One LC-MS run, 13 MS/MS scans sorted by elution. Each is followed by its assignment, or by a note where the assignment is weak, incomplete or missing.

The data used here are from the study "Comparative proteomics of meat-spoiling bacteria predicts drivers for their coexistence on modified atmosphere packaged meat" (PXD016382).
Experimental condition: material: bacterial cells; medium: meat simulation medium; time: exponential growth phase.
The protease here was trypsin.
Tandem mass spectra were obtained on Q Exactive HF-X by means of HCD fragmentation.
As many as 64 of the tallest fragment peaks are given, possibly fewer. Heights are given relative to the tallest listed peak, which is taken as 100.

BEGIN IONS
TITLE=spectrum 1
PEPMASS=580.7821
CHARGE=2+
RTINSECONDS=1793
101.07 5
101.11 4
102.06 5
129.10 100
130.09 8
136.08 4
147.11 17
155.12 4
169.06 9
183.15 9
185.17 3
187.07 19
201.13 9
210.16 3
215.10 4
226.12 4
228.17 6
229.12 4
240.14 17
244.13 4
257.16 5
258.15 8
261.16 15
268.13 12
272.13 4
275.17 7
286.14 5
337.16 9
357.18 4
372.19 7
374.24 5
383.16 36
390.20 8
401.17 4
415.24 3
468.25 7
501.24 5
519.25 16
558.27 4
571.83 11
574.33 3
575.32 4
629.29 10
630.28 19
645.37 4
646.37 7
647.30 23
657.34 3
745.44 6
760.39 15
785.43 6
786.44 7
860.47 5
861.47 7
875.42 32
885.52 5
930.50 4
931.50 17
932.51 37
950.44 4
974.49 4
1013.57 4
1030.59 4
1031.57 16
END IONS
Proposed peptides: {"EGVDIQEENK": 0.99}
Matched peaks: 101.07 Imm-Q, 101.11 Imm-K, 102.06 a1, 129.10 y1-H2O, 130.09 y1-NH3, 147.11 y1, 169.06 b2-H2O, 187.07 b2, 201.13 internal DI-CO, 215.10 internal VD, 229.12 internal DI, 244.13 y2-NH3, 258.15 a3, 261.16 y2, 268.13 b3-H2O, 272.13 internal GVD, 286.14 b3, 357.18 internal DIQ, 372.19 y3-H2O, 383.16 b4-H2O, 390.20 y3, 401.17 b4, 501.24 y4-H2O, 519.25 y4, 629.29 y5-H2O, 630.28 y5-NH3, 760.39 y6, 875.42 y7, 974.49 y8
Another precursor seems to contribute: KVADVAAEVQK, charge 2, m/z 579.34; its peaks: 228.17 b2, 275.17 y2, 374.24 y3, 574.33 y5, 645.37 y6, 930.50 y9

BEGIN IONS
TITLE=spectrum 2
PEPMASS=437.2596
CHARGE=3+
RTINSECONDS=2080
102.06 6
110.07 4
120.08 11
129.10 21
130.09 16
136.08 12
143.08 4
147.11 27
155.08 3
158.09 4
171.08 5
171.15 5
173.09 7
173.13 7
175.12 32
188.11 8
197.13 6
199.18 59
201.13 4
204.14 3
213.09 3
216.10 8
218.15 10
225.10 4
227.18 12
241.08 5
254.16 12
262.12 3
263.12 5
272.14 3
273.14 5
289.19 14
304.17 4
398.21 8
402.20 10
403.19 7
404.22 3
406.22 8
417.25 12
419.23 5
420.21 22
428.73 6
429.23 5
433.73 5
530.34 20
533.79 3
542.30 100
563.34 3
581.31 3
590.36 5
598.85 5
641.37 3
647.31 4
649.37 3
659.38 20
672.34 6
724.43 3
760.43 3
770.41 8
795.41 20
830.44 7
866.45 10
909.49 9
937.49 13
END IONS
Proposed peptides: {"LLPRPETVDAAK": 0.99}
Matched peaks: 102.06 Imm-E, 129.10 y1-H2O, 130.09 y1-NH3, 147.11 y1, 199.18 a2, 201.13 y2-NH3, 218.15 y2, 227.18 b2, 289.19 y3, 404.22 y4, 533.79 y10-NH3^2+, 542.30 y10^2+, 581.31 internal PRPET, 598.85 y11^2+, 830.44 y8

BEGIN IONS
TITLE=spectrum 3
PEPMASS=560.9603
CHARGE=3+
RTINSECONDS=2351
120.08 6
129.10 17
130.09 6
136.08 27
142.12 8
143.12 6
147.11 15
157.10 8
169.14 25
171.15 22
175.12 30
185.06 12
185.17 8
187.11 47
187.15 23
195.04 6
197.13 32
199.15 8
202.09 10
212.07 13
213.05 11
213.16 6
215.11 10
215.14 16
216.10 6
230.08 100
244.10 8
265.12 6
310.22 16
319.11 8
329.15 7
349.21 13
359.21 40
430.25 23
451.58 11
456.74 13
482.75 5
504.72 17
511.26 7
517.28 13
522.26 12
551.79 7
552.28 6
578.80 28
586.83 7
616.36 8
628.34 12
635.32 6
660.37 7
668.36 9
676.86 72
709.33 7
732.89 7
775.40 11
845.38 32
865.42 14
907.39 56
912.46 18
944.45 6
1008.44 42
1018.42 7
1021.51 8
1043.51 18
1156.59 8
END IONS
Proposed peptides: {"DNVPVIMHDEKLDR": 0.99}
Matched peaks: 175.12 y1, 202.09 a2, 212.07 b2-H2O, 213.05 b2-NH3, 230.08 b2, 310.22 internal PVI, 329.15 b3, 451.58 y11^3+, 456.74 y7^2+, 522.26 y8^2+, 578.80 y9^2+, 628.34 y10^2+, 660.37 y5, 676.86 y11^2+, 775.40 y6, 912.46 y7, 1043.51 y8, 1156.59 y9

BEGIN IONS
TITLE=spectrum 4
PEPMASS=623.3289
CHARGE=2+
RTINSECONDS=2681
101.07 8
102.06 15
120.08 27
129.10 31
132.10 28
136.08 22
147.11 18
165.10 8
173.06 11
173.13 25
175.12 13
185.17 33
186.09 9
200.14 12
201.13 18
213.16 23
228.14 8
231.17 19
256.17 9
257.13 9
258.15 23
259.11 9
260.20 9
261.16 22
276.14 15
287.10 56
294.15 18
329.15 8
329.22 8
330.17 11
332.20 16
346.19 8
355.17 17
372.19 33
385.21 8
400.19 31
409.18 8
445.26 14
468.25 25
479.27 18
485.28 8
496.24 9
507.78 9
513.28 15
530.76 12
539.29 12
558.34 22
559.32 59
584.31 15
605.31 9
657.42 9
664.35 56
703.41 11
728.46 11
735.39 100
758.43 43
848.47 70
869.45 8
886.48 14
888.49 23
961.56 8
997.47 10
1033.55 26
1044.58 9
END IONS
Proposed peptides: {"AAIEQAGGSTEVI": 0.90}
Matched peaks: 101.07 Imm-Q, 102.06 Imm-E, 132.10 y1, 213.16 y2-H2O, 231.17 y2, 256.17 b3, 385.21 b4, 485.28 a5, 496.24 b5-NH3, 513.28 b5, 584.31 b6, 997.47 b11-H2O

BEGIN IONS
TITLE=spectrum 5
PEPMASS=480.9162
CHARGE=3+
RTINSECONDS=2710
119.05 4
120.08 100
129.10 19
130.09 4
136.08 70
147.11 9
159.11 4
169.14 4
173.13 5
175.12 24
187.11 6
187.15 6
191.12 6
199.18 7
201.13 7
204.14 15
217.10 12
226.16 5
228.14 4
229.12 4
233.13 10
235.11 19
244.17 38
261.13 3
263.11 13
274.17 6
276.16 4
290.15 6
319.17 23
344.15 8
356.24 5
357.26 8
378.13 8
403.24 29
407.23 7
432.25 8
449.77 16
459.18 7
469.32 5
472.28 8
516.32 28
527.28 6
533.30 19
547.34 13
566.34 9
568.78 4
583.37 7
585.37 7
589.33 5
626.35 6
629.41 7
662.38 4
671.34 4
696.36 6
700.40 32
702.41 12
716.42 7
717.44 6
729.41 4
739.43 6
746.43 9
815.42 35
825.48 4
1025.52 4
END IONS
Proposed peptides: {"VSTQDFTDPFKR": 0.90}
Matched peaks: 120.08 Imm-F, 159.11 a2, 175.12 y1, 187.11 b2, 274.17 y4^2+, 547.34 y4, 568.78 y9-NH3^2+, 671.34 y11^2+, 1025.52 y8

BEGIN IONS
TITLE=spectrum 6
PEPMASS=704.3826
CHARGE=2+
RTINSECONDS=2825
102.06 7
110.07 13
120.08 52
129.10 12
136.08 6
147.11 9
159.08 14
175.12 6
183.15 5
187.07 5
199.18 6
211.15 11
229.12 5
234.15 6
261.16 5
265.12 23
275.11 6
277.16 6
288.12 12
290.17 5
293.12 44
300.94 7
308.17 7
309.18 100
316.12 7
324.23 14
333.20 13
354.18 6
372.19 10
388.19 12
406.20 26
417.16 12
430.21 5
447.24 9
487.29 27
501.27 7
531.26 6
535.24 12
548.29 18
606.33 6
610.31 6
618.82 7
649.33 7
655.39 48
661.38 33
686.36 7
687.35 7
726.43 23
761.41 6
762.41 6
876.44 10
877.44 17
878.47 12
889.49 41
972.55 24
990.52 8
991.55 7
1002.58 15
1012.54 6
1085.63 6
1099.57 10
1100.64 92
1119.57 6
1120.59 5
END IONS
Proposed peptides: {"EYLIYAPAPAATK": 0.90}
Matched peaks: 102.06 a1, 129.10 y1-H2O, 136.08 Imm-Y, 147.11 y1, 265.12 a2, 275.11 b2-H2O, 293.12 b2, 388.19 b3-H2O, 406.20 b3, 487.29 y5, 501.27 b4-H2O, 655.39 y7, 726.43 y8, 889.49 y9, 1002.58 y10
Another precursor seems to contribute: TGEEIDLIADDSK, charge 2, m/z 703.35; its peaks: 159.08 b2, 234.15 y2, 288.12 b3, 535.24 y5, 761.41 y7, 876.44 y8

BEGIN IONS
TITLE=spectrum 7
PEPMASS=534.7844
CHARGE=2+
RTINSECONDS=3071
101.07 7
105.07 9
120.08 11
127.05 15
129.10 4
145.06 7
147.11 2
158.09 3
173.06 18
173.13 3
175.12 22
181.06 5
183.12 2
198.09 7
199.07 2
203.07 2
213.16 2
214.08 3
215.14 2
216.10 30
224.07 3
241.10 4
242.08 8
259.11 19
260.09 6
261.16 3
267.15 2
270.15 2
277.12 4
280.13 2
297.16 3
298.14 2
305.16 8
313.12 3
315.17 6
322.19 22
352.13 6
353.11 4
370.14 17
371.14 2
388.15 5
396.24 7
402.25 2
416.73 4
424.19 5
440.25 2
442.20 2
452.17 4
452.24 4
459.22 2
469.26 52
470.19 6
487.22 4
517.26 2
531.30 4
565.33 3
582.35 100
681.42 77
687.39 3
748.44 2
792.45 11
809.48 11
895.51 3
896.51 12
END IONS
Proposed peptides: {"GDSQVLFFR": 0.99}
Matched peaks: 101.07 Imm-Q, 120.08 Imm-F, 145.06 a2, 158.09 y1-NH3, 173.06 b2, 175.12 y1, 198.09 internal SQ-H2O, 203.07 internal DS, 213.16 internal VL, 216.10 internal SQ, 242.08 b3-H2O, 260.09 b3, 261.16 internal LF, 297.16 internal SQV-H2O, 305.16 y2-NH3, 315.17 internal SQV, 322.19 y2, 370.14 b4-H2O, 388.15 b4, 440.25 y7-NH3^2+, 459.22 a5, 469.26 y3, 470.19 b5-NH3, 487.22 b5, 582.35 y4, 681.42 y5, 792.45 y6-NH3, 809.48 y6, 896.51 y7

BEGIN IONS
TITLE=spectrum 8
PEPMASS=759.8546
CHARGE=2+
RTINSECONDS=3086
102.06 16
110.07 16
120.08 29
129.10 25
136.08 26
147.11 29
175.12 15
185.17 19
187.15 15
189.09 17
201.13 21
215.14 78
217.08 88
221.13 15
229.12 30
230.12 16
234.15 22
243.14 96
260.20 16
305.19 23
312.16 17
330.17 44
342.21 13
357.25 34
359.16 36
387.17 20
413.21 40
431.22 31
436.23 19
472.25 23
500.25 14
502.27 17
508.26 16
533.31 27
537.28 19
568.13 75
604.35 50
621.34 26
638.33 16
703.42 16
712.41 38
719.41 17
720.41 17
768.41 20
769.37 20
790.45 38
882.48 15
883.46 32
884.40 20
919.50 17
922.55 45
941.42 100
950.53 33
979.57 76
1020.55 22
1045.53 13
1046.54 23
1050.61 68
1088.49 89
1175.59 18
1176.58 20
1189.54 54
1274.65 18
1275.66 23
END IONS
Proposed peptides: {"TDLTFGDMTTMASK": 0.99}
Matched peaks: 120.08 Imm-F, 129.10 y1-H2O, 147.11 y1, 189.09 a2, 217.08 b2, 234.15 y2, 305.19 y3, 312.16 b3-H2O, 330.17 b3, 413.21 b4-H2O, 431.22 b4, 436.23 y4, 537.28 y5, 638.33 y6, 769.37 y7, 884.40 y8, 941.42 y9, 1088.49 y10, 1189.54 y11
Another precursor seems to contribute: HQEILFDESSATESVASAVTR, charge 3, m/z 759.72; its peaks: 175.12 y1, 508.26 b4, 533.31 y5, 604.35 y6, 621.34 b5, 703.42 y7, 768.41 b6, 790.45 y8, 919.50 y9, 1020.55 y10

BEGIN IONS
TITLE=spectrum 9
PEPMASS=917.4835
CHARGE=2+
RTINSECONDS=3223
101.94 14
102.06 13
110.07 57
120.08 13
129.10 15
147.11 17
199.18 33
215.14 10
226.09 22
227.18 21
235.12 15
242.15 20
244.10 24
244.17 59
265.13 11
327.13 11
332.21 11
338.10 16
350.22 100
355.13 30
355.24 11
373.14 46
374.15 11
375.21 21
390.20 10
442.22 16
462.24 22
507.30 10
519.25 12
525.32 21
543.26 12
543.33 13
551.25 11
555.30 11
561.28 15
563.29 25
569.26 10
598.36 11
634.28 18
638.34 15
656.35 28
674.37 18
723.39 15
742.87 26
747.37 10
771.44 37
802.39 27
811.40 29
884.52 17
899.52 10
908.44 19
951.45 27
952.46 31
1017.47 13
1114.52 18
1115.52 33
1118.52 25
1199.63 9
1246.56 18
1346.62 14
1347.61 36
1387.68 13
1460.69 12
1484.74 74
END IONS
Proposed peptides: {"IVHPGMTLFDTATQFR": 0.90}
Matched peaks: 110.07 Imm-H, 120.08 Imm-F, 332.21 b3-H2O, 350.22 b3, 723.39 y6, 742.87 y13^2+, 802.39 y14-H2O^2+, 811.40 y14^2+, 1199.63 y10, 1387.68 y12, 1484.74 y13
Another precursor seems to contribute: ENEITMYGFIDENEK, charge 2, m/z 916.42; its peaks: 147.11 y1, 244.10 b2, 373.14 b3, 390.20 y3, 519.25 y4, 634.28 y5, 747.37 y6, 951.45 y8, 1114.52 y9

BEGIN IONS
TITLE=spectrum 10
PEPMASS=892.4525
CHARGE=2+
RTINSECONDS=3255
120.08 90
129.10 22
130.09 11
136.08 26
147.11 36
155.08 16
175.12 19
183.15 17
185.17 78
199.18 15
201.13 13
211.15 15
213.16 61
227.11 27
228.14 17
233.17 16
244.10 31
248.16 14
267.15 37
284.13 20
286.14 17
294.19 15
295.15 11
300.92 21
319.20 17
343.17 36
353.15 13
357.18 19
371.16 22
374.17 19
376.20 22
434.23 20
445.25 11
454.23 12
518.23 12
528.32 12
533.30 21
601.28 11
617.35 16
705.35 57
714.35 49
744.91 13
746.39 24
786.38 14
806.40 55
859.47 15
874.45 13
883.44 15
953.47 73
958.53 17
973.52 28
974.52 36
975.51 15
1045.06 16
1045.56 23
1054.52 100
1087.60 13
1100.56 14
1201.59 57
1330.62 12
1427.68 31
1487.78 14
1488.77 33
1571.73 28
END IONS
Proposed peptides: {"VLSGPEFTFTGDVDATK": 0.99}
Matched peaks: 120.08 Imm-F, 129.10 y1-H2O, 130.09 y1-NH3, 147.11 y1, 155.08 internal GP, 185.17 a2, 201.13 internal LS, 213.16 b2, 227.11 internal PE, 248.16 y2, 284.13 internal GPE, 286.14 internal VDA, 319.20 y3, 371.16 internal SGPE, 374.17 internal PEF, 434.23 y4, 533.30 y5, 705.35 y7, 714.35 y13^2+, 786.38 y15^2+, 806.40 y8, 883.44 precursor-H2O^2+, 953.47 y9, 1054.52 y10, 1201.59 y11, 1330.62 y12, 1427.68 y13, 1571.73 y15
Another precursor seems to contribute: FFGDNDINIEQLSNR, charge 2, m/z 891.44; its peaks: 175.12 y1, 295.15 b2, 376.20 y3, 746.39 y6, 859.47 y7, 973.52 y8

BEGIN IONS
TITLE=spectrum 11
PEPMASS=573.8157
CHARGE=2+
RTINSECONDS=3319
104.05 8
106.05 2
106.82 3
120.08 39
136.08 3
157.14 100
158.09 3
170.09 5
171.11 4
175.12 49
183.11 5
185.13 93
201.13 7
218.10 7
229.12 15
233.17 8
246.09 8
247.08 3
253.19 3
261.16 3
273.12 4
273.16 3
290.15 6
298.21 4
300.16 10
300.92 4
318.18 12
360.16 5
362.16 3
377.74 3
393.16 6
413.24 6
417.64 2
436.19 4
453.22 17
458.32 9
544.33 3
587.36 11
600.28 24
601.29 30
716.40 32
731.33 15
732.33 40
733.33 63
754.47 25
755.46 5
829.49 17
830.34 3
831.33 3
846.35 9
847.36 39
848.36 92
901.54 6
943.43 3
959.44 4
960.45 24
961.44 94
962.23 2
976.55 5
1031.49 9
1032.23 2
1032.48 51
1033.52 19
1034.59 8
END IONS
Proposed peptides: {"NMFPLAALNR": 0.90}
Matched peaks: 104.05 Imm-M, 120.08 Imm-F, 158.09 y1-NH3, 175.12 y1, 218.10 a2, 246.09 b2, 377.74 y7^2+, 393.16 b3, 544.33 y5, 754.47 y7, 901.54 y8
Another precursor seems to contribute: LALDMFYDR, charge 2, m/z 572.29; its peaks: 185.13 b2, 290.15 y2, 298.21 b3, 413.24 b4, 453.22 y3, 600.28 y4, 731.33 y5, 846.35 y6, 959.44 y7

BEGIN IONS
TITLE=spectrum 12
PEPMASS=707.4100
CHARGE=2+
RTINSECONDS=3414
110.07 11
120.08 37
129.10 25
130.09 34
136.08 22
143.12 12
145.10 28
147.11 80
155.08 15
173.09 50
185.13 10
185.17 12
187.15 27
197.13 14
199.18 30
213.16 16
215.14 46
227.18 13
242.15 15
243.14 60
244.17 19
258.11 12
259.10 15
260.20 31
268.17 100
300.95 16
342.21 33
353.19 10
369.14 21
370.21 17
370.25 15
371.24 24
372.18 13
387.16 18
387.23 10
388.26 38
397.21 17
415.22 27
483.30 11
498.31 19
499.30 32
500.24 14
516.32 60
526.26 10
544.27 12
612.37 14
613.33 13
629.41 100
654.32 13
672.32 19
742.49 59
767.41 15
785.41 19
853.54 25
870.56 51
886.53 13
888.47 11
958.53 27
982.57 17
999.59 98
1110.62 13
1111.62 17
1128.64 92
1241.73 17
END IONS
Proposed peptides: {"ATIEEQLLQQIK": 0.50, "ATIEEQILQQIK": 0.50}
Matched peaks (top candidate): 129.10 y1-H2O, 130.09 y1-NH3, 145.10 a2, 147.11 y1, 155.08 b2-H2O, 173.09 b2, 187.15 internal TI-CO, 197.13 internal TI-H2O, 199.18 internal LL-CO, 215.14 internal TI, 227.18 internal LL, 242.15 internal QL, 243.14 internal IE, 258.11 internal EQ, 259.10 internal EE, 260.20 y2, 268.17 b3-H2O, 369.14 internal EEQ-H2O, 370.21 internal LQQ, 370.25 y3-H2O, 371.24 y3-NH3, 372.18 internal IEE, 387.16 internal EEQ, 387.23 a4, 388.26 y3, 397.21 b4-H2O, 415.22 b4, 483.30 internal QLLQ, 498.31 y4-H2O, 499.30 y4-NH3, 500.24 internal IEEQ, 516.32 y4, 526.26 b5-H2O, 544.27 b5, 629.41 y5, 654.32 b6-H2O, 672.32 b6, 742.49 y6, 767.41 b7-H2O, 785.41 b7, 853.54 y7-NH3, 870.56 y7, 982.57 y8-NH3, 999.59 y8, 1110.62 y9-H2O, 1111.62 y9-NH3, 1128.64 y9, 1241.73 y10

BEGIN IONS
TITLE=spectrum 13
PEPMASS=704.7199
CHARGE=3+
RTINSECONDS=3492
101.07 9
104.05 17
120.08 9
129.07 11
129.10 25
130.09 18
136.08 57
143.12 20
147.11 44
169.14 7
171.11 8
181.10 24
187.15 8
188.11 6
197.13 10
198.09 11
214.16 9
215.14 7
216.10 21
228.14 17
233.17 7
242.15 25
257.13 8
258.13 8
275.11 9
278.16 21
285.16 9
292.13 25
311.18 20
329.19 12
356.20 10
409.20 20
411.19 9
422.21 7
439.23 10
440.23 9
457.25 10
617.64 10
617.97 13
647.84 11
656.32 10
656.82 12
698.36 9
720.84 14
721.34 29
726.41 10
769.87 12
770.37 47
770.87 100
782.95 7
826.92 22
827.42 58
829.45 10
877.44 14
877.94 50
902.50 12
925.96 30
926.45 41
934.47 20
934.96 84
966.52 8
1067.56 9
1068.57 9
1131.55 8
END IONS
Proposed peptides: {"YQQQIATLVTHGLTTYFK": 0.90}
Matched peaks: 101.07 Imm-Q, 120.08 Imm-F, 129.10 y1-H2O, 130.09 y1-NH3, 136.08 Imm-Y, 147.11 y1, 275.11 b2-NH3, 292.13 b2, 440.23 y3-NH3, 457.25 y3, 726.41 y13^2+, 782.95 y14^2+, 829.45 y7, 902.50 y16-NH3^2+, 966.52 y8, 1067.56 y9, 1068.57 y9 iso1